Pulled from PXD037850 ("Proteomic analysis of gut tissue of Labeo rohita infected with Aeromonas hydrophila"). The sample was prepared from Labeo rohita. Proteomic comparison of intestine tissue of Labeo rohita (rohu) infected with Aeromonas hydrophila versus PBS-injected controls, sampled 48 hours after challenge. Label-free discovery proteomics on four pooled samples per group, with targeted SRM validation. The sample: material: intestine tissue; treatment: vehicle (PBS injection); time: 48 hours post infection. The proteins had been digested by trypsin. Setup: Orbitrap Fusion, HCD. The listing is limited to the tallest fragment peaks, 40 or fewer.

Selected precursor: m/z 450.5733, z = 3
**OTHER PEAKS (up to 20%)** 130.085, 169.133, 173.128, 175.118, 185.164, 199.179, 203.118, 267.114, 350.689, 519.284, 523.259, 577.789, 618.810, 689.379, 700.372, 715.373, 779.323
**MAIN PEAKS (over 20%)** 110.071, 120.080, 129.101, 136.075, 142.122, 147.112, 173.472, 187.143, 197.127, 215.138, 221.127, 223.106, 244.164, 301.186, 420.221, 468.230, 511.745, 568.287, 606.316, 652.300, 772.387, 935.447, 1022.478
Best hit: LTLSYGGEREPK
Confidence: 0.99
Modifications: none
Formula: C59H96N16O20
Calculated mass: 1348.6987 Da
Precursor error: -0.5 ppm
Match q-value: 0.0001
Measured neutral mass: 1348.698 Da
Residues the ladder does not order: G7-E10
Fragment annotation: y1-H2O at 129.10 | y1-NH3 at 130.09 | imm. Y at 136.08 | y1 at 147.11 | a2 at 187.14 | b2-H2O at 197.13 | b2 at 215.14 | y2 at 244.16 | y8^2 at 468.23 | y9^2 at 511.75 | y10^2 at 568.29 | y11^2 at 618.81 | y6 at 715.37 | y7 at 772.39 | y8 at 935.45 | y9 at 1022.48